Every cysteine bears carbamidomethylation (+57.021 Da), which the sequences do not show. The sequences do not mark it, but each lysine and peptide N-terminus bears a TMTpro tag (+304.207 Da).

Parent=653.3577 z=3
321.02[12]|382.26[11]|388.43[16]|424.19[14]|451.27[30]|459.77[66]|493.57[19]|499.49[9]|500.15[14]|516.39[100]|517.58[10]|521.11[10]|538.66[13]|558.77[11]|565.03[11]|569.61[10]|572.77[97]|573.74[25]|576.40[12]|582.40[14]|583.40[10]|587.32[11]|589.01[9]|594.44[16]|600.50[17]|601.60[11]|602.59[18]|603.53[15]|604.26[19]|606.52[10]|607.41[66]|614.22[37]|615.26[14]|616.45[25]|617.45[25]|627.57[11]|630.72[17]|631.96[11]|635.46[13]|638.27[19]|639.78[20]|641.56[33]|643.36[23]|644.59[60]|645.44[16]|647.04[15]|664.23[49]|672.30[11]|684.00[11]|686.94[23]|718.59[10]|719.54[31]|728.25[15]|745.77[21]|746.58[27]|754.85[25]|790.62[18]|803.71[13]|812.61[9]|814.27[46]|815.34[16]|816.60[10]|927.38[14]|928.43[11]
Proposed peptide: SAELAAALLSIYM[+15.9949]ER
Certainty: very likely
PTMs: oxidation on M13; Molecular formula: C80[13C]7H145N19[15N]2O27S; Calculated mass: 1957.0515 Da; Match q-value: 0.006; From protein: Extended synaptotagmin-1 (ESYT1, Q9BSJ8); Species: Homo sapiens; Measured neutral mass: 1957.051 Da; Order not fixed by the main ion series: S1-E3, M13-R15
Peak labels:
321.02[12] ?|382.26[11] ?|388.43[16] ?|424.19[14] ?|451.27[30] y(3)|459.77[66] b(7)++|493.57[19] ?|499.49[9] ?|500.15[14] ?|516.39[100] b(8)++|517.58[10] ?|521.11[10] ?|538.66[13] ?|558.77[11] ?|565.03[11] ?|569.61[10] ?|572.77[97] b(9)++|573.74[25] ?|576.40[12] ?|582.40[14] ?|583.40[10] ?|587.32[11] ?|589.01[9] ?|594.44[16] ?|600.50[17] ?|601.60[11] ?|602.59[18] ?|603.53[15] ?|604.26[19] ?|606.52[10] ?|607.41[66] b(10)-H2O++|614.22[37] y(4)|615.26[14] y(4) iso1|616.45[25] b(10)++|617.45[25] ?|627.57[11] y(11)++|630.72[17] ?|631.96[11] ?|635.46[13] ?|638.27[19] ?|639.78[20] ?|641.56[33] ?|643.36[23] ?|644.59[60] ?|645.44[16] ?|647.04[15] ?|664.23[49] ?|672.30[11] ?|684.00[11] y(12)++|686.94[23] ?|718.59[10] ?|719.54[31] ?|728.25[15] ?|745.77[21] ?|746.58[27] ?|754.85[25] ?|790.62[18] ?|803.71[13] ?|812.61[9] ?|814.27[46] y(6)|815.34[16] y(6) iso1|816.60[10] ?|927.38[14] y(7)|928.43[11] ?

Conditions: The specimen is from Homo sapiens. The sample was digested using trypsin. MS instrument: Orbitrap Fusion | fragmentation: CID. Fragment tolerance: 0.5 m/z.